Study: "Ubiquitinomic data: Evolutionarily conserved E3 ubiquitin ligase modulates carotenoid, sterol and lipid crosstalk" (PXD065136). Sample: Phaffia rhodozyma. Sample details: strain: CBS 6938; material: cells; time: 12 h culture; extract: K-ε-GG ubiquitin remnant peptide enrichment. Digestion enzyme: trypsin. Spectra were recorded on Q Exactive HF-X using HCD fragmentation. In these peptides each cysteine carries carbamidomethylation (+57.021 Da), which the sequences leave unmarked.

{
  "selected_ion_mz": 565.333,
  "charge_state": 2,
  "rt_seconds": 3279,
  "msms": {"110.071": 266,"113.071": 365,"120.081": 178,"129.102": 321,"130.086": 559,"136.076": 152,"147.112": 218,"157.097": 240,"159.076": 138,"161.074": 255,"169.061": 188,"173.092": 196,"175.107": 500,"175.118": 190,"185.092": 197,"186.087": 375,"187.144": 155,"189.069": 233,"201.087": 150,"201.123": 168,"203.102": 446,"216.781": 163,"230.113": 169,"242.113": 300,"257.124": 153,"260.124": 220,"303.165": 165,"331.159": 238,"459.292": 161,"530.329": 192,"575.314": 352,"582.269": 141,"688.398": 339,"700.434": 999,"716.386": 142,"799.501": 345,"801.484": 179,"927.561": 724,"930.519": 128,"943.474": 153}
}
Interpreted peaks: 147.11: y1 +K | 459.29: y4 +NVV | 530.33: y5 +A | 700.43: y7 +GL | 799.50: y8 +V | 927.56: y10 +GA | 203.10: b2 +TT | 260.12: b3 +G | 331.16: b4 +A | 129.10: y1-H2O | 130.09: y1-NH3 | 185.09: b2-H2O | 242.11: b3-H2O | 175.11: a2 | 303.17: a4 | 157.10: internal-VG | 159.08: internal-TG | 186.09: internal-AN | 230.11: internal-TGA
Peptide candidates:
1. TTGAVGLANVVK, probability 99%
Mods: none | Calculated monoisotopic mass: 1128.6503 Da | Share of listed intensity explained: 61% | Cleavages seen: 7 of 11 | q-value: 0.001 | Neutral mass: 1128.651 Da | Order not shown by the fragments: G6-L7, N9-V11